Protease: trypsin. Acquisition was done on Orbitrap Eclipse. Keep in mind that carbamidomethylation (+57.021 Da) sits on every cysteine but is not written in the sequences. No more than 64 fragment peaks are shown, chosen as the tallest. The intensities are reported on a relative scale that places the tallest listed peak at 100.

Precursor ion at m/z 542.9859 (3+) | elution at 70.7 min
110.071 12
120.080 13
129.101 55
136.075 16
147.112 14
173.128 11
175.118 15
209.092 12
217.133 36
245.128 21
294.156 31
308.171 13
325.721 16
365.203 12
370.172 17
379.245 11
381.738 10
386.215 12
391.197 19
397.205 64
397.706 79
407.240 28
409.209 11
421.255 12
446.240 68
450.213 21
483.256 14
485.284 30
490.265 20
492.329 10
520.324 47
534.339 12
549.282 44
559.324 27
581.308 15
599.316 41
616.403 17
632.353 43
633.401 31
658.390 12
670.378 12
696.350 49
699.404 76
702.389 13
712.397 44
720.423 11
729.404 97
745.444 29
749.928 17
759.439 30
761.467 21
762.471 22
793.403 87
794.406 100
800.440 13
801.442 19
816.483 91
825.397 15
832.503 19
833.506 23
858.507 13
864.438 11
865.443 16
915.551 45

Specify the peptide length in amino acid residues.
Residue count: 15.

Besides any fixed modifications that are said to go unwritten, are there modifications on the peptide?
No, there is none to report.

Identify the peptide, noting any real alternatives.
KTPGSQIVAELDKLK
Reliability: very strong

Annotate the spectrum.
147.112 y1, 616.403 y5, 745.444 y6, 816.483 y7, 915.551 y8, 699.404 y13 2+, 749.928 y14 2+, 599.316 b6, 712.397 b7, 129.101 y1-H2O, 581.308 b6-H2O, 370.172 int. PGSQ, 483.256 int. PGSQI
Further peaks fit a co-eluting peptide: VGHILLQAPFVM(ox)QR/3 at m/z 542.30, with 175.118 y1, 294.156 b3, 407.240 b4, 450.213 y3, 520.324 b5, 549.282 y4, 696.350 y5, 761.467 b7, 793.403 y6, 832.503 b8, 864.438 y7